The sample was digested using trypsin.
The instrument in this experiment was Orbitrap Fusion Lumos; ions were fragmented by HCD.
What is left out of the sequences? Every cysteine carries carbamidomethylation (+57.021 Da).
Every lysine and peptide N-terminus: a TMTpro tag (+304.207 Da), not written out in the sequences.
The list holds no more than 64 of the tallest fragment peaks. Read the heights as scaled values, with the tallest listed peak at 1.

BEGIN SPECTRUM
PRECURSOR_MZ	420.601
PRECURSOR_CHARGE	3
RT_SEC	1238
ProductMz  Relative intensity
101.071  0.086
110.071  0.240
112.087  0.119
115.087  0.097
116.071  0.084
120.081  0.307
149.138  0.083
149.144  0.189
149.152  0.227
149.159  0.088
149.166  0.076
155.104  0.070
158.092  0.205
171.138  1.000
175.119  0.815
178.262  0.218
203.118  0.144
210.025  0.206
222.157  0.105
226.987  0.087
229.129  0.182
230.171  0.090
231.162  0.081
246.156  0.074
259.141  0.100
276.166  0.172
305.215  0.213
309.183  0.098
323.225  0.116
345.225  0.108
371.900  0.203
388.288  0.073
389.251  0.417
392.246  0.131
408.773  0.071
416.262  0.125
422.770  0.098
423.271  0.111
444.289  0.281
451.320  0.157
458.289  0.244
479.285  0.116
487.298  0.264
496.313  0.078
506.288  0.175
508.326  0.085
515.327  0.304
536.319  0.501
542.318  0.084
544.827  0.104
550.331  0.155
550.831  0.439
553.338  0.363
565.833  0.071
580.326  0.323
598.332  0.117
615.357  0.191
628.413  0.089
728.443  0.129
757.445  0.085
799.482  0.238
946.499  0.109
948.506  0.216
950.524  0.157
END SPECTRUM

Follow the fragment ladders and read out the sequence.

The precursor's neutral mass is 1258.781 Da, given m/z 420.601 and charge 3+.

y-ion ladder, read starting at the C-terminus, from H2O plus a proton (19.018):
y1 175.119: +156.101 = R
y2 246.156: +71.037 = A
y3 345.225: +99.069 = V
y4 416.262: +71.037 = A
y5 487.298: +71.036 = A
y6 615.357: +128.059 = Q
y7 728.443: +113.086 = L/I
y8 799.482: +71.039 = A
Subtracting the last y ion from MH+: 460.31 = R with the terminal +304.21

The sequence assigned to this spectrum is RALQAAVAR, and its computed mass is 1258.779 Da. The mass differences alone cannot distinguish L from I.

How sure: high
What each peak is: immonium Q at 101.071, immonium R-17 at 112.087, y_1-17 at 158.092, y_1 at 175.119, y_2-17 at 229.129, b_1^2 at 231.162, y_2 at 246.156, whole tag at 305.215, b_3^2 at 323.225, y_3 at 345.225, y_4 at 416.262, b_5^2 at 422.770, b_6^2 at 458.289, y_5 at 487.298, b_2-17 at 515.327, y_6-17 at 598.332, y_6 at 615.357, b_3-17 at 628.413, y_7 at 728.443, y_8 at 799.482